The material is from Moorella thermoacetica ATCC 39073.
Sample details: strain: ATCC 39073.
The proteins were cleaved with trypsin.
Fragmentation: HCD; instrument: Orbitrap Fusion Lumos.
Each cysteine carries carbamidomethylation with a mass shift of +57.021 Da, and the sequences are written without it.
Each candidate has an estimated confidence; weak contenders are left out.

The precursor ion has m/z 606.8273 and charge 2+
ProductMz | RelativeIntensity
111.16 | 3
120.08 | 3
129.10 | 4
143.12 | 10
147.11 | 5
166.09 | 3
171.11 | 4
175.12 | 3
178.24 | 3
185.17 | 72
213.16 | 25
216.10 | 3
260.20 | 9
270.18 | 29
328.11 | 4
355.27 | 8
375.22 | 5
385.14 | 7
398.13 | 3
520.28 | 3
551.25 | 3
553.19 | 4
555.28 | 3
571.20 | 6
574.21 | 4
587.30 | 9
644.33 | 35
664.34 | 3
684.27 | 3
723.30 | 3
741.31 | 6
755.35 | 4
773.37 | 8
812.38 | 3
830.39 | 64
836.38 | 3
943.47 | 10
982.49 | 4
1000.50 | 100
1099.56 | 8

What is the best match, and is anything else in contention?
LVGLGEGPDDLK, very strong, 99%

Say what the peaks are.
y1-H2O = 129.10 | int. GL-CO = 143.12 | y1 = 147.11 | int. GL = 171.11 | a2 = 185.17 | b2 = 213.16 | y2 = 260.20 | b3 = 270.18 | int. PDD = 328.11 | y3 = 375.22 | int. GPDD = 385.14 | y5 = 587.30 | y6 = 644.33 | y7-H2O = 755.35 | y7 = 773.37 | y8-H2O = 812.38 | y8 = 830.39 | y9 = 943.47 | y10-H2O = 982.49 | y10 = 1000.50 | y11 = 1099.56